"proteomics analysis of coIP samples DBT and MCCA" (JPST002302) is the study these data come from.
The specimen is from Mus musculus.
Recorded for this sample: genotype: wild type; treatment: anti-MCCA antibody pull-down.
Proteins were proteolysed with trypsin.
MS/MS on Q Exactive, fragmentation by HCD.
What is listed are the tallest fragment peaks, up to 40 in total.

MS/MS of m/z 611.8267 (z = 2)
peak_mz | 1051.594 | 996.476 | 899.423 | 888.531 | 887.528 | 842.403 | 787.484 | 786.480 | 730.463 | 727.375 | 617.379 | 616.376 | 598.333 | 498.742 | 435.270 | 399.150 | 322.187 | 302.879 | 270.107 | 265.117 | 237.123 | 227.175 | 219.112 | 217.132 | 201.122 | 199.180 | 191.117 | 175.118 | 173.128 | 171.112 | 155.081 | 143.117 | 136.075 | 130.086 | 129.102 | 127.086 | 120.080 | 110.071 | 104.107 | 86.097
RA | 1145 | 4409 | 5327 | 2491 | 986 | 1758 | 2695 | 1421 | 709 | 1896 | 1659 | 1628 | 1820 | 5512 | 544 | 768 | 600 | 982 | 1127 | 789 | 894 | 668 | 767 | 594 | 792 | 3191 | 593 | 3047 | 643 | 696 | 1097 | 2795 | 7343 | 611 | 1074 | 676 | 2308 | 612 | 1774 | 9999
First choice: LLPGN[Deamidated]EYIFR (99%)
Formula: C58H87N13O16
Calculated mass: 1221.6394 Da
Share of listed intensity explained: 66%
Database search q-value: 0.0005
Identified fragments: immonium L/I (86.10); immonium Y (136.08); y8++ (498.74); y7 (899.42); y8 (996.48); a2 (199.18); y1 (175.12); immonium F (120.08); y5 (727.38); y4 (598.33); y6 (842.40); internal PGN[Deamidated] (270.11); internal PG (155.08); internal PGN[Deamidated]E (399.15); internal PG-CO (127.09); b2 (227.18); y2 (322.19); y3 (435.27)